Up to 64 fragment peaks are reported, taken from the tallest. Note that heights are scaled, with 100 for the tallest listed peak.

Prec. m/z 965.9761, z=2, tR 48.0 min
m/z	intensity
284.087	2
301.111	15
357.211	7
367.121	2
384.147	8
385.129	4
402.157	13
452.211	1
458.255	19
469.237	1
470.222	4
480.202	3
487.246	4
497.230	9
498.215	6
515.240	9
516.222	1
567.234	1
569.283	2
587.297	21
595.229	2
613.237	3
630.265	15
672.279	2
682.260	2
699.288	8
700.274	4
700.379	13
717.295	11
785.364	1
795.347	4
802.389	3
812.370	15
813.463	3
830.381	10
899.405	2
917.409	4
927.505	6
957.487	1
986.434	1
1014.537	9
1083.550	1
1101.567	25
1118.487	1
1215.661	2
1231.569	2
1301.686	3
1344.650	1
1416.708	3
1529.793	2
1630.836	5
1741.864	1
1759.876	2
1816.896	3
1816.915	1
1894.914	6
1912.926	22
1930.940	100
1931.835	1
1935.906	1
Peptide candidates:
1) NGETLDSISSNLLETN(-17.03)LK | favoured
Neutral mass: 1929.938 Da
Peak assignments: {"y3 +N(-17.03)LK": 357.211, "y4 +T": 458.255, "y5 +E": 587.297, "y6 +L": 700.379, "y7 +L": 813.463, "y8 +N": 927.505, "y9 +S": 1014.537, "y10 +S": 1101.567, "y12 +SI": 1301.686, "y13 +D": 1416.708, "y14 +L": 1529.793, "y15 +T": 1630.836, "y16 +E": 1759.876, "y17 +G": 1816.896, "b3 +NGE": 301.111, "b4 +T": 402.157, "b5 +L": 515.240, "b6 +D": 630.265, "b7 +S": 717.295, "b8 +I": 830.381, "b9 +S": 917.409, "b11 +SN": 1118.487, "b12 +L": 1231.569, "b13 +L": 1344.650, "y5-18": 569.283, "y10-18": 1083.550, "y16-18": 1741.864, "b3-17": 284.087, "b4-18": 384.147, "b4-17": 385.129, "b5-18": 497.230, "b5-17": 498.215, "b6-17": 613.237, "b7-18": 699.288, "b7-17": 700.274, "b8-18": 812.370, "b9-18": 899.405, "b10-18": 986.434, "a5": 487.246, "a8": 802.389, "precursor": 1930.940}

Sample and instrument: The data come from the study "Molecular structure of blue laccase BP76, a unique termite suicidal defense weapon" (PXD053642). Derived from Neocapritermes taracua. Purified BP76 reduced with TCEP, alkylated with chloroacetamide, digested with LysC then trypsin; nanoLC on C18 (5–35% ACN, 35 min) coupled to timsTOF SCP, positive-mode DDA PASEF. Recorded for this sample: material: purified blue laccase BP76 protein; extract: LysC and trypsin digest. Enzyme: trypsin. MS used: timsTOF SCP.